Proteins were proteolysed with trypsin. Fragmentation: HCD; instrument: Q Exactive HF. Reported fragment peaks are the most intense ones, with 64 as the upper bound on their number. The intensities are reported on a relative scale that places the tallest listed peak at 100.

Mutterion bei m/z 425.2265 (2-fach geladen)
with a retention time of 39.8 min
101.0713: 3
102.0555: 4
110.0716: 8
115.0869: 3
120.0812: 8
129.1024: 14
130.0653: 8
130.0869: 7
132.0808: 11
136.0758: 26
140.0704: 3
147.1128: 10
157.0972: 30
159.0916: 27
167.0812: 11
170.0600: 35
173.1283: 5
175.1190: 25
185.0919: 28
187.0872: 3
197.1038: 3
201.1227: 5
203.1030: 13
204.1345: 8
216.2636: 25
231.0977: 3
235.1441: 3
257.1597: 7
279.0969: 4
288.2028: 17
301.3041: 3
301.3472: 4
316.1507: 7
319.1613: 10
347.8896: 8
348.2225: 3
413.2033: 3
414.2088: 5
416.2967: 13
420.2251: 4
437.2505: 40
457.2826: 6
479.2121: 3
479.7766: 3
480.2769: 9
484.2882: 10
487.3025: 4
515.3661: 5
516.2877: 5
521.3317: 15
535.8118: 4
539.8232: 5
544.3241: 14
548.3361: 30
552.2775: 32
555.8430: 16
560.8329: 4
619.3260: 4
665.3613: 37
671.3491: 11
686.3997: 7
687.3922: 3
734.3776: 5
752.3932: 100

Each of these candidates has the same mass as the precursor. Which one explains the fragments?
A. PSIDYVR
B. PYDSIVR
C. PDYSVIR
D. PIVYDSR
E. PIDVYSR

Answer: A
Matches (b and y ions) = 7 for A, 2 for B, 3 for C, 2 for D and 2 for E.

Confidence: 99%
Fragment assignments:
136.08: immonium Y
157.10: a2
167.08: b2-18
173.13: SI-28 internal
175.12: y1
185.09: b2
201.12: SI internal
257.16: y2-17
279.10: DY internal
316.15: SID internal
413.20: b4
420.23: y3-17
437.25: y3
479.21: SIDY internal
552.28: y4
665.36: y5
734.38: y6-18
752.39: y6